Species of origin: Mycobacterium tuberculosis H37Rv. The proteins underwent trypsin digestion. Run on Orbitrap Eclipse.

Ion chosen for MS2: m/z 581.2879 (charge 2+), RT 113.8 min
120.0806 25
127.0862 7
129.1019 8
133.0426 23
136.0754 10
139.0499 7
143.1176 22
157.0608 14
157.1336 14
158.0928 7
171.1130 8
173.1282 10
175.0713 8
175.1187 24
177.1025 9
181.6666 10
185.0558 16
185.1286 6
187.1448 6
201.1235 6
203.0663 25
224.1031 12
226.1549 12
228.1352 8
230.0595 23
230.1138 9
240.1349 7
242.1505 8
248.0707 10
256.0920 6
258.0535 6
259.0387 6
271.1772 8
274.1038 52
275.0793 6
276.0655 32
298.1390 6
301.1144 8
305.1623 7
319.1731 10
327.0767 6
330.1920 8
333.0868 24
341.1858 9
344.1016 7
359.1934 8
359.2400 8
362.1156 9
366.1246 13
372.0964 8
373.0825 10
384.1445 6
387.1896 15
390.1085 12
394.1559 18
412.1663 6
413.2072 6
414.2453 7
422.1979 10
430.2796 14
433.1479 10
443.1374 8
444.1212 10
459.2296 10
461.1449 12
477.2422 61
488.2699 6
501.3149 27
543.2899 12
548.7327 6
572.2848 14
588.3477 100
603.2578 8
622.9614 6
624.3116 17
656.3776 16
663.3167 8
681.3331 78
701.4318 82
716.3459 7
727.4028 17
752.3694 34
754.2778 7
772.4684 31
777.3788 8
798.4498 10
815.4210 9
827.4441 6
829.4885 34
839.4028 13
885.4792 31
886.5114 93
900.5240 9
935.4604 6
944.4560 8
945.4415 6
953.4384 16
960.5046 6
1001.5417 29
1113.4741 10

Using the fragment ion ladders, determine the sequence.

The precursor appears at m/z 581.2879 with charge 2+; its neutral mass is 1160.561 Da.

Here is the y series, read from the C-terminus and starting from water plus a proton (19.018):
y1 175.1187: +156.1009 = R
y3 359.2400: +184.1213 = possibly A + L/I
y4 430.2796: +71.0396 = A
y5 501.3149: +71.0353 = A
y6 588.3477: +87.0328 = S
y7 701.4318: +113.0841 = L/I
y8 772.4684: +71.0366 = A
y9 829.4885: +57.0201 = G
y10 886.5114: +57.0229 = G
y11 1001.5417: +115.0303 = D
What is left from the last y ion to MH+: 160.03 = C(+57.02)

The b-ion series, read from the N-terminus, with a start of 1.007 (one proton):
b2 276.0655: +275.0582 = possibly C(+57.02) + D
b3 333.0868: +57.0213 = G
b4 390.1085: +57.0217 = G
b5 461.1449: +71.0364 = A

These singly charged ions give only part of the sequence: C[Carbamidomethyl]DGGALSAA[184.1213]R. Read L as L or I.

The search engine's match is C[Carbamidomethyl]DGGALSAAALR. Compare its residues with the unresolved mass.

AL weighs 184.121, for the gap of 184.1213.
Total: 1160.561 Da calculated, 1160.561 Da from the precursor.

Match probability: 0.99
Peaks accounted for:
| m/z | ion |
|---|---|
| 133.0426 | a1 |
| 158.0928 | y1-NH3 |
| 175.1187 | y1 |
| 230.1138 | int(SAA) |
| 242.1505 | int(GAL) |
| 248.0707 | a2 |
| 258.0535 | b2-H2O |
| 271.1772 | y2-NH3 |
| 276.0655 | b2 |
| 301.1144 | int(DGGA) |
| 333.0868 | b3 |
| 359.2400 | y3 |
| 362.1156 | a4 |
| 372.0964 | b4-H2O |
| 390.1085 | b4 |
| 430.2796 | y4 |
| 433.1479 | a5 |
| 443.1374 | b5-H2O |
| 461.1449 | b5 |
| 501.3149 | y5 |
| 572.2848 | parent-H2O(2+) |
| 588.3477 | y6 |
| 701.4318 | y7 |
| 772.4684 | y8 |
| 829.4885 | y9 |
| 886.5114 | y10 |
| 1001.5417 | y11 |
Probable second peptide in the scan: SDAIAGLC[Carbamidomethyl]NSAGFGTSGR (3+), giving b2 203.0663, b3 274.1038, y3 319.1731, b4 387.1896, y5 477.2422, y6 624.3116, y7 681.3331, y8 752.3694, y9 839.4028, y10 953.4384, y11 1113.4741